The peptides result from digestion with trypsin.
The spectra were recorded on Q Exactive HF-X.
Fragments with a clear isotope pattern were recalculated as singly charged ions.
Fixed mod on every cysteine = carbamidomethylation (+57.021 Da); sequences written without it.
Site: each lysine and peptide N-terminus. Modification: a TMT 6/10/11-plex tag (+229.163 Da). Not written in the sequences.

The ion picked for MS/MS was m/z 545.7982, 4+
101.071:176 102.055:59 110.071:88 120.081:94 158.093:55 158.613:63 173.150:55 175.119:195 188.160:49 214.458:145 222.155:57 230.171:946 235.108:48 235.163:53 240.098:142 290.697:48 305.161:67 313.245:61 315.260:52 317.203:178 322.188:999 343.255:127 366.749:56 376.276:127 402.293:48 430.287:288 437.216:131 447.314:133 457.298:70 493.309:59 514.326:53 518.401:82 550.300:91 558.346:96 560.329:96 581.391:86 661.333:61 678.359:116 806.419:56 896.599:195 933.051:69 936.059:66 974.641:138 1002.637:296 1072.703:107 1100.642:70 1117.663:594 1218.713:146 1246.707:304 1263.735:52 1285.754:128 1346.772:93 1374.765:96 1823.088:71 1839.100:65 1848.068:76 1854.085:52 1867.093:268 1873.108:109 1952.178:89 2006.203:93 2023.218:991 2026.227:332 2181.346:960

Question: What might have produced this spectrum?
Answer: SLQSKDEQQQLDFR
Assignment confidence: confident, 99%

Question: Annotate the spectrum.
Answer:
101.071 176 immonium Q
102.055 59 immonium E
110.071 88 unknown
120.081 94 immonium F
158.093 55 y1-NH3
158.613 63 unknown
173.150 55 unknown
175.119 195 y1
188.160 49 unknown
214.458 145 unknown
222.155 57 unknown
230.171 946 tag ion
235.108 48 unknown
235.163 53 unknown
240.098 142 unknown
290.697 48 unknown
305.161 67 y2-NH3
313.245 61 unknown
315.260 52 unknown
317.203 178 b1
322.188 999 y2
343.255 127 unknown
366.749 56 unknown
376.276 127 unknown
402.293 48 a2
430.287 288 b2
437.216 131 y3
447.314 133 unknown
457.298 70 unknown
493.309 59 b5-NH3^2+
514.326 53 unknown
518.401 82 unknown
550.300 91 y4
558.346 96 b3
560.329 96 internal-SKD
581.391 86 unknown
661.333 61 y5-NH3
678.359 116 y5
806.419 56 y6
896.599 195 unknown
933.051 69 unknown
936.059 66 unknown
974.641 138 a5
1002.637 296 b5
1072.703 107 unknown
1100.642 70 b6-NH3
1117.663 594 b6
1218.713 146 a7
1246.707 304 b7
1263.735 52 unknown
1285.754 128 unknown
1346.772 93 a8
1374.765 96 b8
1823.088 71 unknown
1839.100 65 unknown
1848.068 76 unknown
1854.085 52 unknown
1867.093 268 unknown
1873.108 109 unknown
1952.178 89 unknown
2006.203 93 unknown
2023.218 991 unknown
2026.227 332 unknown
2181.346 960 unknown

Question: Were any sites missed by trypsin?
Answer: It contains 1, located after K5.

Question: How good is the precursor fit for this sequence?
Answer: Using the theoretical m/z of 545.7982, one obtains an error of -0.1 ppm.